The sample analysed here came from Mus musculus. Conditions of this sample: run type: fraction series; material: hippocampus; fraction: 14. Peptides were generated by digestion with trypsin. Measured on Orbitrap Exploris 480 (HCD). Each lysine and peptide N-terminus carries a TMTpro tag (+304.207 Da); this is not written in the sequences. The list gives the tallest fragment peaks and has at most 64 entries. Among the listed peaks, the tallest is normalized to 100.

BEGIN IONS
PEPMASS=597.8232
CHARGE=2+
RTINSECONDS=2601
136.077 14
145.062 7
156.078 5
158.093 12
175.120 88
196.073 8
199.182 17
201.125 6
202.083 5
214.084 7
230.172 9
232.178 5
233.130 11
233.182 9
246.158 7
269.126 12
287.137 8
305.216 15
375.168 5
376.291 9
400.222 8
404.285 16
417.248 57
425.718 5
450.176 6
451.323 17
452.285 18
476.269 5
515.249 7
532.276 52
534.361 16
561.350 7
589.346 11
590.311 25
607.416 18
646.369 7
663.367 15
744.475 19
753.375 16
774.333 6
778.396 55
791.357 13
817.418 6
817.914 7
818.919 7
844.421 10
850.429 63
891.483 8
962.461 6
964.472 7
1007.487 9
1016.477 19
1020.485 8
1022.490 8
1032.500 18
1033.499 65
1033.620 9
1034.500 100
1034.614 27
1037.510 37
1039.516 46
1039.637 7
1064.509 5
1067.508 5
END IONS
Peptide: VGSDDLER
Reliability: 0.95
PTMs: only the fixed ones
Molecular formula: C43[13C]7H84N12[15N]2O19
Theoretical neutral mass: 1193.6213 Da
Mass error: +8.8 ppm
Share of listed intensity explained: 33%
Cleavages seen: 5 of 7
Protein: PH and SEC7 domain-containing protein 2 (Psd2, Q6P1I6)
Protein positions: 718-725
Species: Mus musculus
Annotation: y1 = 175.120 | y3 = 417.248 | y4 = 532.276 | y7 = 791.357 | b1 = 404.285 | b4 = 663.367 | b5 = 778.396 | b6 = 891.483 | y1-NH3 = 158.093 | y2-NH3 = 287.137 | y3-NH3 = 400.222 | y4-NH3 = 515.249 | y7-NH3 = 774.333 | a1 = 376.291 | cleaved tag = 305.216